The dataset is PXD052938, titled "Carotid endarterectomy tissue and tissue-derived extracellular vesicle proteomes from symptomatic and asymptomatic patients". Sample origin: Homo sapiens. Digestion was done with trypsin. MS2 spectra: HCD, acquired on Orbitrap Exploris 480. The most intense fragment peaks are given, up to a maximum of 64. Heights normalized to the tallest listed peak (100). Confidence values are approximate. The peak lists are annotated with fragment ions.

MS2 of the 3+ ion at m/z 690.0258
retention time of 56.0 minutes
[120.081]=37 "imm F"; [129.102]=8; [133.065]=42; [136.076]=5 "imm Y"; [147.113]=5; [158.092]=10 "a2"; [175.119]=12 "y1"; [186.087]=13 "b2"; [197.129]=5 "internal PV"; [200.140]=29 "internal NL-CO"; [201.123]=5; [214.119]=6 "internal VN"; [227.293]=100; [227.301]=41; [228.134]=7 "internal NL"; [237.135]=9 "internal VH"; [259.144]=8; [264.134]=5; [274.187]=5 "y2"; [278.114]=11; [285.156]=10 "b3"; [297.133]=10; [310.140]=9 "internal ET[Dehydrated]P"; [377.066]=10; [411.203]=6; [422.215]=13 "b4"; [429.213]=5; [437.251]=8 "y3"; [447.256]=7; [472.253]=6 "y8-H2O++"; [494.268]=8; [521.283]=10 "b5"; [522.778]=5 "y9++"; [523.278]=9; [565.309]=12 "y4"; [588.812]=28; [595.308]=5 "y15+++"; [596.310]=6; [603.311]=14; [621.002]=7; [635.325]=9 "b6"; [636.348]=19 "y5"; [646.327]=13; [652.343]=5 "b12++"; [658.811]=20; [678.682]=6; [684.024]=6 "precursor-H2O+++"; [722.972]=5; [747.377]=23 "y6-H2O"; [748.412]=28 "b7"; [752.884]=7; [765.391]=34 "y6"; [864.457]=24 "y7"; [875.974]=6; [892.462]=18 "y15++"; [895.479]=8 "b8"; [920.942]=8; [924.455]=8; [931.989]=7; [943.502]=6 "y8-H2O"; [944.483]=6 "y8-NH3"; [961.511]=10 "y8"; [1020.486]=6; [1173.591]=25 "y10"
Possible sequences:
#1 NAVHVNLFET[Dehydrated]PVEAQYVR	likely, 80%
#2 NAVHVNLFE[Dehydrated]TPVEAQYVR	long shot, 5%
The site of the modification is ambiguous.
Source protein: Lactadherin (MFGE8, Q08431) | Location: 189-206